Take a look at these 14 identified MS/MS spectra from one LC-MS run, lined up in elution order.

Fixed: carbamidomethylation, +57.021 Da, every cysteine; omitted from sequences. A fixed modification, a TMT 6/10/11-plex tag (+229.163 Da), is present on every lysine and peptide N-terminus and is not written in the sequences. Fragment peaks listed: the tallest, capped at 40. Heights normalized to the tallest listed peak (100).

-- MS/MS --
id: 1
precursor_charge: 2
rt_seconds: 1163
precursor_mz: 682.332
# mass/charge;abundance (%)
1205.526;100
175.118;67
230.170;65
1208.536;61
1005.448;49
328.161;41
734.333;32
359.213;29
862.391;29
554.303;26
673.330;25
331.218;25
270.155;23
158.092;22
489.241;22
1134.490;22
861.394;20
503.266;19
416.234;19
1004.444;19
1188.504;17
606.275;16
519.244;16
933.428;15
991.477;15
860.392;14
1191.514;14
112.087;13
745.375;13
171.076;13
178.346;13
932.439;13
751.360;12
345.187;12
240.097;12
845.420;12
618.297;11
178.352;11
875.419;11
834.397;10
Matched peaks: 175.118 (y1 +R); 845.420 (y7); 1005.448 (y8 +C); 359.213 (b1 +E); 519.244 (b2 +C); 606.275 (b3 +S); 734.333 (b4 +Q); 862.391 (b5 +Q); 933.428 (b6 +A); 158.092 (y1-NH3); 331.218 (a1); 834.397 (a5); 673.330 (p-H2O++); 328.161 (internal QQA); 112.087 (R-NH3 immonium); 230.170 (whole tag)
Proposed peptide: ECSQQAQQR (99%)
Calculated monoisotopic mass: 1362.6513 Da
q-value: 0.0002
Protein match: Protein mono-ADP-ribosyltransferase PARP14 (PARP14, Q460N5)

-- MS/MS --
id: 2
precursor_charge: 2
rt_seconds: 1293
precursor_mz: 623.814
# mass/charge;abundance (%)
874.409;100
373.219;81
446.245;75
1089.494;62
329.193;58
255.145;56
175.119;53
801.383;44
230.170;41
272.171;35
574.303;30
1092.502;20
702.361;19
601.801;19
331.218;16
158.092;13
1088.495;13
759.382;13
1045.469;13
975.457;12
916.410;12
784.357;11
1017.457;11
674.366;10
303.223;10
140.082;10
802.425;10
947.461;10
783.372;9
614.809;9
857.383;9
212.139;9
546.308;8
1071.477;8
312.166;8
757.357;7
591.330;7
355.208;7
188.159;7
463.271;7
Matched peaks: 175.119 (y1 +R); 272.171 (y2 +P); 373.219 (y3 +T); 801.383 (y7); 916.410 (y8 +D); 331.218 (b1 +T); 446.245 (b2 +D); 574.303 (b3 +Q); 702.361 (b4 +Q); 759.382 (b5 +G); 874.409 (b6 +D); 975.457 (b7 +T); 158.092 (y1-NH3); 255.145 (y2-NH3); 355.208 (y3-H2O); 783.372 (y7-H2O); 784.357 (y7-NH3); 857.383 (b6-NH3); 303.223 (a1); 546.308 (a3); 674.366 (a4); 947.461 (a7); 614.809 (p-H2O++); 230.170 (whole tag)
Proposed peptide: TDQQGDTPR (99%)
Calculated monoisotopic mass: 1245.6152 Da
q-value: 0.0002
Protein match: Diacylglycerol kinase zeta (DGKZ, Q13574)

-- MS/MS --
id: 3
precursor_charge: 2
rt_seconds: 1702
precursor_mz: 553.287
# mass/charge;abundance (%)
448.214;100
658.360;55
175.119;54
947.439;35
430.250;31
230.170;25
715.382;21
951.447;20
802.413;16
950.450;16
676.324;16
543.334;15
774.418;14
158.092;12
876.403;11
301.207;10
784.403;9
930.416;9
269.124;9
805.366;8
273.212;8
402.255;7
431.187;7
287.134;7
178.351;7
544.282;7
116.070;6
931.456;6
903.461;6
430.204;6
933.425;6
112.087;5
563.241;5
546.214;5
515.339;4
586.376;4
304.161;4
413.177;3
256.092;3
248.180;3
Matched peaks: 175.119 (y1 +R); 304.161 (y2 +E); 448.214 (y4 +GS); 563.241 (y5 +D); 676.324 (y6 +L); 805.366 (y7 +E); 301.207 (b1 +A); 430.250 (b2 +E); 543.334 (b3 +L); 658.360 (b4 +D); 715.382 (b5 +G); 802.413 (b6 +S); 931.456 (b7 +E); 158.092 (y1-NH3); 287.134 (y2-NH3); 430.204 (y4-H2O); 431.187 (y4-NH3); 546.214 (y5-NH3); 784.403 (b6-H2O); 273.212 (a1); 402.255 (a2); 515.339 (a3); 774.418 (a6); 903.461 (a7); 544.282 (p-H2O++); 112.087 (R-NH3 immonium); 230.170 (whole tag)
Proposed peptide: AELDGSER (99%)
Calculated monoisotopic mass: 1104.5614 Da
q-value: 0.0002

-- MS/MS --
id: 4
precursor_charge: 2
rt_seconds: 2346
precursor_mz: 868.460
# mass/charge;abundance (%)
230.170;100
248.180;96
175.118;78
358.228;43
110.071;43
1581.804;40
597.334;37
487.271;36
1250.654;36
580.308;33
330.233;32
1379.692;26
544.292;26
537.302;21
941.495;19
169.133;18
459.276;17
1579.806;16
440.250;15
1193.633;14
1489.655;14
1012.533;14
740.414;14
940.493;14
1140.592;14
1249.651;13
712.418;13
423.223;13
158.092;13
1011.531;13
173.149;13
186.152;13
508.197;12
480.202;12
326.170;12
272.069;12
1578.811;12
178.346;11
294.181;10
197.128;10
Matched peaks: 175.118 (y1 +R); 597.334 (y5); 1249.651 (y12); 358.228 (b1 +Q); 487.271 (b2 +E); 544.292 (b3 +G); 740.414 (b5 +PV); 940.493 (b7 +EA); 1011.531 (b8 +A); 158.092 (y1-NH3); 580.308 (y5-NH3); 330.233 (a1); 459.276 (a2); 712.418 (a5); 294.181 (internal PPV); 326.170 (internal PVE); 423.223 (internal PPVE); 230.170 (whole tag); 1012.533 (b8 13C)
Proposed peptide: QEGPVEAAQPPVER (99%)
Calculated monoisotopic mass: 1734.9104 Da
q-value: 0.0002
Protein match: Capping protein-inhibiting regulator of actin dynamics (CRACD, Q6ZU35)

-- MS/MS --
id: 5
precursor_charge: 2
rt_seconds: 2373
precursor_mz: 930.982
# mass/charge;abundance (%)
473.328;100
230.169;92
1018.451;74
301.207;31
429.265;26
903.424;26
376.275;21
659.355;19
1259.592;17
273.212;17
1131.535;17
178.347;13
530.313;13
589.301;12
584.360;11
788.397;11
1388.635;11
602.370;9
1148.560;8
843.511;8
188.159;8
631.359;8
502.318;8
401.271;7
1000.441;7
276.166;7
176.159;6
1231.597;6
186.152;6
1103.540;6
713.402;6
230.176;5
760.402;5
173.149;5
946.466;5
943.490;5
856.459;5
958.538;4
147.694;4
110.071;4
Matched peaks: 376.275 (y1 +K); 473.328 (y2 +P); 602.370 (y3 +E); 843.511 (y5 +LQ); 958.538 (y6 +D); 301.207 (b1 +A); 429.265 (b2 +Q); 530.313 (b3 +T); 659.355 (b4 +E); 788.397 (b5 +E); 903.424 (b6 +D); 1018.451 (b7 +D); 1131.535 (b8 +L); 1259.592 (b9 +Q); 1388.635 (b10 +E); 584.360 (y3-H2O); 713.402 (y4-NH3); 1000.441 (b7-H2O); 273.212 (a1); 401.271 (a2); 502.318 (a3); 631.359 (a4); 760.402 (a5); 1103.540 (a8); 1231.597 (a9); 230.169 (whole tag)
Proposed peptide: AQTEEDDLQEPK (99%)
Calculated monoisotopic mass: 1859.9518 Da
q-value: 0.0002
Protein match: A-kinase anchor protein 12 (Akap12, Q9WTQ5)

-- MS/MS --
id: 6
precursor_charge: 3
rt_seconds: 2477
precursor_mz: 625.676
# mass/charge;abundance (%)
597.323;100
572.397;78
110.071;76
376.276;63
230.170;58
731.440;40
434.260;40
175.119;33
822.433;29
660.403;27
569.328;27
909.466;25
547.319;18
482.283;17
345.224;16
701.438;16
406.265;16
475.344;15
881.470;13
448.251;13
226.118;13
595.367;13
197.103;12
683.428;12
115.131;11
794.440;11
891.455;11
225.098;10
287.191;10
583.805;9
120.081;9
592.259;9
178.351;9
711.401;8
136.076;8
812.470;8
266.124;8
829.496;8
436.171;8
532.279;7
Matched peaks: 376.276 (y1 +K); 475.344 (y2 +V); 572.397 (y3 +P); 701.438 (y4 +E); 829.496 (y5 +Q); 287.191 (b1 +G); 434.260 (b2 +F); 597.323 (b3 +Y); 822.433 (b5 +PQ); 909.466 (b6 +S); 683.428 (y4-H2O); 812.470 (y5-NH3); 891.455 (b6-H2O); 406.265 (a2); 569.328 (a3); 794.440 (a5); 881.470 (a6); 197.103 (internal SH-CO); 225.098 (internal SH); 226.118 (internal PQ); 266.124 (internal HQ); 110.071 (H immonium); 120.081 (F immonium); 136.076 (Y immonium); 230.170 (whole tag)
Proposed peptide: GFYPQSHQEPVK (99%)
Calculated monoisotopic mass: 1874.0092 Da
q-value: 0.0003
Protein match: Ataxin-1-like (ATXN1L, P0C7T5)

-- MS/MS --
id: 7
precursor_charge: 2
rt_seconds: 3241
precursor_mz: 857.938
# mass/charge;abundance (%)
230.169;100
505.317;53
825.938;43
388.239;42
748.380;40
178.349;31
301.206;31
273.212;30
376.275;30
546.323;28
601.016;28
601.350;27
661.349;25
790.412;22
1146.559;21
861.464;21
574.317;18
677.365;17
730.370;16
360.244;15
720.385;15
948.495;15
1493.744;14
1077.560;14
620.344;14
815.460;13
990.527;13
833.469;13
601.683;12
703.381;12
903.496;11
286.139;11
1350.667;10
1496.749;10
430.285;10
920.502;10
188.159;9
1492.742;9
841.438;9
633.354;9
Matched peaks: 376.275 (y1 +K); 505.317 (y2 +E); 620.344 (y3 +D); 301.206 (b1 +A); 388.239 (b2 +S); 574.317 (b3 +W); 661.349 (b4 +S); 748.380 (b5 +S); 861.464 (b6 +L); 948.495 (b7 +S); 703.381 (y4-CH4SO); 790.412 (y5-CH4SO); 903.496 (y6-CH4SO); 990.527 (y7-CH4SO); 1077.560 (y8-CH4SO); 1350.667 (y10-CH4SO); 730.370 (b5-H2O); 1146.559 (b9-CH4SO); 273.212 (a1); 360.244 (a2); 546.323 (a3); 633.354 (a4); 720.385 (a5); 833.469 (a6); 920.502 (a7); 825.938 (p-CH4SO++); 230.169 (whole tag)
Proposed peptide: ASWSSLSM[Oxidation]DEK (99%)
Calculated monoisotopic mass: 1713.8649 Da
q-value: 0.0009
Protein match: Cytochrome c oxidase subunit 4 isoform 1, mitochondrial (COX4I1, P13073)

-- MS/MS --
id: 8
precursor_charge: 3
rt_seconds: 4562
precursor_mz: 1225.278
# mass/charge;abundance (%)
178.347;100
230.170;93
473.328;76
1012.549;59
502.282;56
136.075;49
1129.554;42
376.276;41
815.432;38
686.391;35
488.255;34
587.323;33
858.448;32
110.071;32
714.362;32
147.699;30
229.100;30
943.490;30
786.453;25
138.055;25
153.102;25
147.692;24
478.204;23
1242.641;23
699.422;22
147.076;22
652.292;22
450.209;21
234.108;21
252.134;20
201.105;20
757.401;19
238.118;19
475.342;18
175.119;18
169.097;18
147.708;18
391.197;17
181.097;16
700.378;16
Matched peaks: 376.276 (y1 +K); 473.328 (y2 +P); 699.422 (y4 +PE); 786.453 (y5 +S); 1012.549 (y7 +PE); 488.255 (b2 +EE); 587.323 (b3 +V); 686.391 (b4 +V); 815.432 (b5 +E); 943.490 (b6 +Q); 1129.554 (b8 +GE); 1242.641 (b9 +L); 478.204 (internal PGEGH); 110.071 (H immonium); 230.170 (whole tag)
Proposed peptide: EEVVEQGELNATEEVWIPGEGHPESPEPK (90%)
Calculated monoisotopic mass: 3672.8201 Da
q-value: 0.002
Protein match: Nestin (NES, P48681)

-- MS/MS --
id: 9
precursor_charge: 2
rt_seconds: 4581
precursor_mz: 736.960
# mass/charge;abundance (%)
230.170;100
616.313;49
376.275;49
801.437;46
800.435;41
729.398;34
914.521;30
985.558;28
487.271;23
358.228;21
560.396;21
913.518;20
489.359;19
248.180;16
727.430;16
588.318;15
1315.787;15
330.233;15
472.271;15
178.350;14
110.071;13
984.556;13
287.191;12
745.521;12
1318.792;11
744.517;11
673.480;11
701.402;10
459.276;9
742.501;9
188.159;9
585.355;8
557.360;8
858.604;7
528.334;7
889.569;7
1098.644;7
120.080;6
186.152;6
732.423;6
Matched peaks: 376.275 (y1 +K); 489.359 (y2 +L); 560.396 (y3 +A); 673.480 (y4 +L); 744.517 (y5 +A); 287.191 (b1 +G); 358.228 (b2 +A); 487.271 (b3 +E); 616.313 (b4 +E); 729.398 (b5 +L); 800.435 (b6 +A); 913.518 (b7 +L); 984.556 (b8 +A); 585.355 (y9-NH3++); 330.233 (a2); 459.276 (a3); 588.318 (a4); 701.402 (a5); 230.170 (whole tag)
Proposed peptide: GAEELALALK (99%)
Calculated monoisotopic mass: 1471.9016 Da
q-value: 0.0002

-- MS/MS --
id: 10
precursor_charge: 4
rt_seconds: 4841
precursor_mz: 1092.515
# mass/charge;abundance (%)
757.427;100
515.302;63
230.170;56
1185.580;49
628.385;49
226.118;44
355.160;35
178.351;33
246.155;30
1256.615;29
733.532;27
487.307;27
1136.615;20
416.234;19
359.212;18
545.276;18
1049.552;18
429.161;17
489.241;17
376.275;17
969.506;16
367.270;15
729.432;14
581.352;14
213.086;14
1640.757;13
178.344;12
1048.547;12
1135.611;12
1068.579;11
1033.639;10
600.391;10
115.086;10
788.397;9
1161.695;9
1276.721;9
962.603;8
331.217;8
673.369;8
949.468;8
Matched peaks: 376.275 (y1 +K); 733.532 (y2 +K); 367.270 (y2++); 962.603 (y4 +ND); 1033.639 (y5 +A); 1161.695 (y6 +Q); 581.352 (y6++); 1276.721 (y7 +D); 949.468 (y12++); 359.212 (b1 +E); 416.234 (b2 +G); 515.302 (b3 +V); 628.385 (b4 +I); 757.427 (b5 +E); 969.506 (b7 +PD); 1185.580 (b9 +TD); 1256.615 (b10 +A); 331.217 (a1); 487.307 (a3); 600.391 (a4); 729.432 (a5); 213.086 (internal PD); 226.118 (internal PQ); 355.160 (internal PQE); 429.161 (internal PDTD); 230.170 (whole tag)
Proposed peptide: EGVIEPDTDAPQEMGDENAEITEEMMDQANDKK (90%)
Calculated monoisotopic mass: 4366.0383 Da
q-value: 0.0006
Protein match: Hsc70-interacting protein (ST13, P50502)

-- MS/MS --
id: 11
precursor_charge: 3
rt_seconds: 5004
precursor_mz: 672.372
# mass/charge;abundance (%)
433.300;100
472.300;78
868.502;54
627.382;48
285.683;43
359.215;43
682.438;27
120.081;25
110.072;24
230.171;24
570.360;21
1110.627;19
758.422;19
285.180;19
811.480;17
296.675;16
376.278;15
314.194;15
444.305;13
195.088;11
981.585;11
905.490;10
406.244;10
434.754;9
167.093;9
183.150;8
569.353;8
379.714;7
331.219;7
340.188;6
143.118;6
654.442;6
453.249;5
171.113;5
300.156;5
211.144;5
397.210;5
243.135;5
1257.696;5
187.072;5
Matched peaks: 376.278 (y1 +K); 433.300 (y2 +G); 570.360 (y3 +H); 285.683 (y3++); 627.382 (y4 +G); 314.194 (y4++); 758.422 (y5 +M); 379.714 (y5++); 905.490 (y6 +F); 453.249 (y6++); 359.215 (b1 +E); 472.300 (b2 +I); 569.353 (b3 +P); 682.438 (b4 +I); 811.480 (b5 +E); 868.502 (b6 +G); 981.585 (b7 +L); 1110.627 (b8 +E); 1257.696 (b9 +F); 331.219 (a1); 444.305 (a2); 654.442 (a4); 143.118 (internal GL-CO); 167.093 (internal GH-CO); 171.113 (internal GL); 183.150 (internal IP-CO); 187.072 (internal EG); 195.088 (internal GH); 211.144 (internal IP); 243.135 (internal IE); 300.156 (internal IEG); 340.188 (internal PIE); 397.210 (internal PIEG); 110.072 (H immonium); 120.081 (F immonium); 230.171 (whole tag)
Proposed peptide: EIPIEGLEFMGHGK (99%)
Calculated monoisotopic mass: 2014.0963 Da
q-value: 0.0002

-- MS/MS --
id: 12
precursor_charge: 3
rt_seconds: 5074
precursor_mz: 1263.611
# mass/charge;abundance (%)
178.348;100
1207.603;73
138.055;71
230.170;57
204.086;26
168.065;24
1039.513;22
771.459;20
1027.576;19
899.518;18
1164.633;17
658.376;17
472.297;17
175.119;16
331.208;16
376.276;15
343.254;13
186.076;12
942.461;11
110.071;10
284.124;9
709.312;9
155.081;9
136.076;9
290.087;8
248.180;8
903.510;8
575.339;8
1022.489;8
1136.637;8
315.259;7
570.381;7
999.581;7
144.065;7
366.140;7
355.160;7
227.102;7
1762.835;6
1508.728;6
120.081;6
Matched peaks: 175.119 (y1 +R); 331.208 (y3 +VG); 942.461 (y9); 1039.513 (y10 +P); 1207.603 (y12 +PA); 1508.728 (y15 +SVD); 343.254 (b1 +L); 472.297 (b2 +E); 658.376 (b3 +W); 771.459 (b4 +L); 899.518 (b5 +Q); 1027.576 (b6 +Q); 1164.633 (b7 +H); 1022.489 (y10-NH3); 1762.835 (b13-NH3); 315.259 (a1); 999.581 (a6); 1136.637 (a7); 155.081 (internal PG); 284.124 (internal PGE); 355.160 (internal PGEA); 110.071 (H immonium); 136.076 (Y immonium); 230.170 (whole tag)
Proposed peptide: LEWLQQHPGEATCAGPYLSVDPAPPAAEQDVGR (90%)
Calculated monoisotopic mass: 3787.8467 Da
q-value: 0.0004
Protein match: Deoxyhypusine hydroxylase (Dohh, Q99LN9)

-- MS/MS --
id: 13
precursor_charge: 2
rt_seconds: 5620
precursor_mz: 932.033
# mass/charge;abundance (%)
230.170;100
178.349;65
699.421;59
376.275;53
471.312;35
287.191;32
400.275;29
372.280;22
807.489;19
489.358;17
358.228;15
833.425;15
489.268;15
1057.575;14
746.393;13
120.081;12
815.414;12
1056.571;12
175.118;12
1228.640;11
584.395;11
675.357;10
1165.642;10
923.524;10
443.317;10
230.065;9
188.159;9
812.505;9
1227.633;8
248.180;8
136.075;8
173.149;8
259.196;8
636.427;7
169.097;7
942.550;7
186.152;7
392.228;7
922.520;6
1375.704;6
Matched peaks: 376.275 (y1 +K); 489.358 (y2 +L); 636.427 (y3 +F); 807.489 (y5 +GN); 922.520 (y6 +D); 287.191 (b1 +G); 400.275 (b2 +L); 471.312 (b3 +A); 584.395 (b4 +L); 699.421 (b5 +D); 812.505 (b6 +L); 1056.571 (b8 +ED); 1227.633 (b10 +GN); 259.196 (a1); 372.280 (a2); 443.317 (a3); 923.524 (p-NH3++); 120.081 (F immonium); 230.170 (whole tag); 1057.575 (b8 13C); 1228.640 (b10 13C)
Proposed peptide: GLALDLEDGNFLK (99%)
Calculated monoisotopic mass: 1862.0555 Da
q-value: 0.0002
Protein match: 5'-nucleotidase domain-containing protein 1 (NT5DC1, Q5TFE4)

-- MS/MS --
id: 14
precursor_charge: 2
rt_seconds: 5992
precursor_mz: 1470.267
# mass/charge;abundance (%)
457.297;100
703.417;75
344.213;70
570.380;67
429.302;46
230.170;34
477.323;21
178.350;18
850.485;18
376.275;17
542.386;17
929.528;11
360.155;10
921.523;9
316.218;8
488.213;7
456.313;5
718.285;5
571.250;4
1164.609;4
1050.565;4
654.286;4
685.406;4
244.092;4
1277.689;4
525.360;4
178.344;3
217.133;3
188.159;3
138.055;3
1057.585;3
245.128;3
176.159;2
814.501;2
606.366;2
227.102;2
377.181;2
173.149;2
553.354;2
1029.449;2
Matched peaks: 376.275 (y1 +K); 477.323 (y2 +T); 606.366 (y3 +E); 703.417 (y4 +P); 850.485 (y5 +F); 921.523 (y6 +A); 1050.565 (y7 +E); 1164.609 (y8 +N); 1277.689 (y9 +L); 344.213 (b1 +N); 457.297 (b2 +L); 570.380 (b3 +I); 814.501 (b5 +PF); 929.528 (b6 +D); 1057.585 (b7 +Q); 685.406 (y4-H2O); 553.354 (b3-NH3); 316.218 (a1); 429.302 (a2); 542.386 (a3); 217.133 (internal PF-CO); 227.102 (internal PE); 244.092 (internal DQ); 245.128 (internal PF); 360.155 (internal PFD); 488.213 (internal PFDQ); 230.170 (whole tag)
Proposed peptide: NLIPFDQM[Oxidation]TIEDLNEAFPETK (90%)
Calculated monoisotopic mass: 2938.5040 Da
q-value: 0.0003
Protein match: ATP synthase peripheral stalk subunit d, mitochondrial (ATP5PD, O75947)

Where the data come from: Species in the dataset: Homo sapiens and Mus musculus. Conditions of this sample: material: patient-derived xenograft tumor; clinical group: ER-positive breast cancer; fraction: 04. The digesting enzyme was trypsin. Fragmentation was carried out by HCD, with LTQ Orbitrap as the instrument.